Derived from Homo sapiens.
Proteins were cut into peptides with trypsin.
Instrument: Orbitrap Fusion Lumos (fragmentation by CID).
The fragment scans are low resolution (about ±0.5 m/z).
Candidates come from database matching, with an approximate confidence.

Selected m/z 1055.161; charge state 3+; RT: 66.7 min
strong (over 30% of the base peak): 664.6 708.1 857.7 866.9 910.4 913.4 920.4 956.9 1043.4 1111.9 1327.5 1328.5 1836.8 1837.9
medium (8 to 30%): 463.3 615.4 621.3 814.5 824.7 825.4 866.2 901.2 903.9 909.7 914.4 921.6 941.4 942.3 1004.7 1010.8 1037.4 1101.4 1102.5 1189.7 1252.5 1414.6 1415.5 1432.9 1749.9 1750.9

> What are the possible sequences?
(tmt)-QSQIQVFEDGADTTSPET(ph)PDSSASK(tmt)
Conf.: 0.95

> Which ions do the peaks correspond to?
y2: 463.3
y4: 621.3
y7: 920.4
y8: 1101.4
y10: 1327.5
y10++: 664.6
y11: 1414.6
b5: 814.5
b6: 913.4
b8: 1189.7
b11: 1432.9
b13++: 825.4
b14: 1749.9
b15: 1836.8
y10-H3PO4++: 615.4
y5 or y11++: 708.1
y14++ or b14-H2O++: 866.2
b7-NH3 or y18-H2O++: 1043.4
b6 M+1: 914.4
y7 M+1: 921.6
y10 M+1: 1328.5
y11 M+1: 1415.5
b14 M+1: 1750.9
b15 M+1: 1837.9

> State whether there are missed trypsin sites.
No missed cleavages.

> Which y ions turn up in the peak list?
y2, y4, y7, y8, y10 and y11.

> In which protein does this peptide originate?
Dynactin subunit 1 (DCTN1, Q14203), residues 91 to 115.

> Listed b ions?
b5, b6, b8, b11, b13, b14 and b15.